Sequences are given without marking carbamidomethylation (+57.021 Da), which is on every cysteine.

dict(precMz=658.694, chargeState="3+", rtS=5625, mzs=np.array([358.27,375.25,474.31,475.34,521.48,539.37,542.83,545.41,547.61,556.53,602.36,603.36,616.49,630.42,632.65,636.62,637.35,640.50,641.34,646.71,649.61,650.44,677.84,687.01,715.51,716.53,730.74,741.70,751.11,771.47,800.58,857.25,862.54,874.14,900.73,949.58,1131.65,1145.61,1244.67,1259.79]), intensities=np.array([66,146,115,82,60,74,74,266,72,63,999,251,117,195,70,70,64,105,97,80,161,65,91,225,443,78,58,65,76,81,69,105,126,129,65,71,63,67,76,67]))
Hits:
1) VKPVDTTGAGDAFIGAVISR - confident, 99%
Modified residues: none
Monoisotopic mass: 1973.0582 Da
Share of listed intensity explained: 69%
Bonds covered: 11 of 19
From protein: Uncharacterized protein (NWMN_1947, A0A0H3K9I5)
Residues: 249-268
Species: Staphylococcus aureus
Residues whose order the peaks leave open: V1-K2, P3-D5, T7-A12
Peak labels: y6 (602.36), y7 (715.51), y5 (545.41), y6 M+1 (603.36), b14²⁺ (687.01), b13²⁺ (630.42), y3 (375.25), y18²⁺ (874.14), y8 (862.54), y4 (474.31), b6 (640.50), b18²⁺ (857.25), b14-H2O²⁺ (677.84), y7 M+1 (716.53), b16²⁺ (751.11), b5 (539.37), b17²⁺ (800.58), b13 (1259.79), b19²⁺ (900.73)

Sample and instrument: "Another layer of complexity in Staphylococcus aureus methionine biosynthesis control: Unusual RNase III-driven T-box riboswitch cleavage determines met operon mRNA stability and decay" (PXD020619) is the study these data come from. Taxon: Staphylococcus aureus subsp. aureus str. Newman. The sample: strain: Newman; material: cells; medium: chemically defined medium without methionine; treatment: methionine addition after methionine deprivation; dose: 10 mM methionine; time: 60 min after methionine addition; method: Orbitrap Elite, label-free. Cleavage enzyme: trypsin. The technique used to fragment the peptides was CID. Fragment m/z values are accurate only to about 0.5.